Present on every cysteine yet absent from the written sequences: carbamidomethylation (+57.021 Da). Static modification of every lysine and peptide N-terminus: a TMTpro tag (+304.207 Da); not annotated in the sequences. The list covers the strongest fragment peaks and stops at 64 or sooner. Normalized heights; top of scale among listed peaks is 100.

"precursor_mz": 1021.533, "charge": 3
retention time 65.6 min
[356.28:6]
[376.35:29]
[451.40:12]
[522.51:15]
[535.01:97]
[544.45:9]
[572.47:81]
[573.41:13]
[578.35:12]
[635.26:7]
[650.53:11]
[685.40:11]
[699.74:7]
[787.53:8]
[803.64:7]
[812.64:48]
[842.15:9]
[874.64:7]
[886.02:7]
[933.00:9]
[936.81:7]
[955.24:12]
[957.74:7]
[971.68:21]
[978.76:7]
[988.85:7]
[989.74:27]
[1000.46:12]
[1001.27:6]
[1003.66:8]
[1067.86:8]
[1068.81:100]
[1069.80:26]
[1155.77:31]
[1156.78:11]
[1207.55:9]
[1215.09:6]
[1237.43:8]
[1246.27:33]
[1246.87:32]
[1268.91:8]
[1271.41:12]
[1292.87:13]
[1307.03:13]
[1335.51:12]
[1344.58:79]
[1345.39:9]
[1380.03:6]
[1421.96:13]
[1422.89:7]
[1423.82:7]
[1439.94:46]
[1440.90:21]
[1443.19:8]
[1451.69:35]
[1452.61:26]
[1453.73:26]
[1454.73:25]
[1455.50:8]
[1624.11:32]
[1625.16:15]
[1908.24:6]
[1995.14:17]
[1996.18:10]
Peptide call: APVPSTCSSTFPEELSPPSHQAK (very strong)
Mods: only the fixed ones; Molecular formula: C122[13C]14H214N30[15N]4O43S; Calculated monoisotopic mass: 3061.5676 Da; Matched intensity: 73%; Bond coverage: 15 of 22; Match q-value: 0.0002
Assignments:
[356.28:6] n/a
[376.35:29] b1
[451.40:12] y1
[522.51:15] y2
[535.01:97] y7^2
[544.45:9] a3
[572.47:81] b3
[573.41:13] b3 isotope
[578.35:12] y8^2
[635.26:7] y9^2
[650.53:11] y3
[685.40:11] n/a
[699.74:7] y10^2
[787.53:8] y4
[803.64:7] y12-H2O^2
[812.64:48] y12^2
[842.15:9] n/a
[874.64:7] y5
[886.02:7] y13^2
[933.00:9] n/a
[936.81:7] y14^2
[955.24:12] n/a
[957.74:7] n/a
[971.68:21] y6
[978.76:7] n/a
[988.85:7] n/a
[989.74:27] n/a
[1000.46:12] n/a
[1001.27:6] n/a
[1003.66:8] n/a
[1067.86:8] n/a
[1068.81:100] y7
[1069.80:26] y7 isotope
[1155.77:31] y8
[1156.78:11] y8 isotope
[1207.55:9] b20^2
[1215.09:6] n/a
[1237.43:8] y20-H2O^2
[1246.27:33] y20^2
[1246.87:32] n/a
[1268.91:8] y9
[1271.41:12] b21^2
[1292.87:13] b10
[1307.03:13] b22^2
[1335.51:12] y22-H2O^2
[1344.58:79] y22^2
[1345.39:9] n/a
[1380.03:6] y10-H2O
[1421.96:13] n/a
[1422.89:7] n/a
[1423.82:7] n/a
[1439.94:46] b11
[1440.90:21] b11 isotope
[1443.19:8] n/a
[1451.69:35] n/a
[1452.61:26] n/a
[1453.73:26] n/a
[1454.73:25] n/a
[1455.50:8] n/a
[1624.11:32] y12
[1625.16:15] y12 isotope
[1908.24:6] b15
[1995.14:17] b16
[1996.18:10] b16 isotope

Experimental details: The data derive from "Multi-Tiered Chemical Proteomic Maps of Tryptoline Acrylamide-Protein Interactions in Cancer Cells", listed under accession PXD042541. The material is from Homo sapiens. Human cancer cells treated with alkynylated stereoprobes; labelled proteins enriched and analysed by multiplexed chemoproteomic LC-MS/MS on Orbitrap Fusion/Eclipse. Recorded for this sample: strain: Ramos; material: cells. Digestion enzyme: trypsin. Ion dissociation was performed by CID. Fragment tolerance: 0.5 m/z.